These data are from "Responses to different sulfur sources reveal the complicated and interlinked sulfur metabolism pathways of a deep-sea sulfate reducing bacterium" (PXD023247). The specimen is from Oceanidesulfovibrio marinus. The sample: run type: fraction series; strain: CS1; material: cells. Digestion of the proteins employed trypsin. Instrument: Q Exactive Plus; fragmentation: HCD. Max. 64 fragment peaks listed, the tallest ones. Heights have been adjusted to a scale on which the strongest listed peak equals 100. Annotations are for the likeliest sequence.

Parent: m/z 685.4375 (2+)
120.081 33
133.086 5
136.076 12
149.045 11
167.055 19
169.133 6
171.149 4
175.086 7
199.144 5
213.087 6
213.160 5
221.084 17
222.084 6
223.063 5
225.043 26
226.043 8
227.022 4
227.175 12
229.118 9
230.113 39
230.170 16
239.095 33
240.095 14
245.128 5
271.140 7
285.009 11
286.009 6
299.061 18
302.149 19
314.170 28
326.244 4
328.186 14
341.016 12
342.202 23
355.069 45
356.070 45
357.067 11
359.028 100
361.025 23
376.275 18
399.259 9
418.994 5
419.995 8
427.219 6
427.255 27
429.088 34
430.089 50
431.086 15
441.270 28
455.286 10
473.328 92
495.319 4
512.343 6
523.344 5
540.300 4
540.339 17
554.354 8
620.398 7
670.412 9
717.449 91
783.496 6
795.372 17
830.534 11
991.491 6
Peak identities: {"120.081": "immonium F", "171.149": "a2+", "199.144": "b2+", "230.170": "cleaved tag", "314.170": "b3+", "328.186": "internal-VDL", "342.202": "internal-DLL", "376.275": "y1+", "399.259": "a4+", "427.255": "b4+", "441.270": "internal-VDLL", "455.286": "internal-DLLI", "473.328": "y2+", "512.343": "a5+", "540.339": "b5+", "620.398": "y3+", "717.449": "y4+", "830.534": "y5+"}
Candidate peptides:
#1 VVDLLIPFPK(+229.16) (confidence 99%)
PTMs: a TMT 6/10/11-plex tag on K10 | Molecular formula: C65[13C]4H113N12[15N]O15 | Precursor mass error: +1.5 ppm | Cleavages seen: 8 of 9 | Protein match: ATP synthase subunit beta (atpD, A0A6P1ZNR4) | Location: 139-148 | Taxon: Oceanidesulfovibrio marinus | Observed mass: 1368.860 Da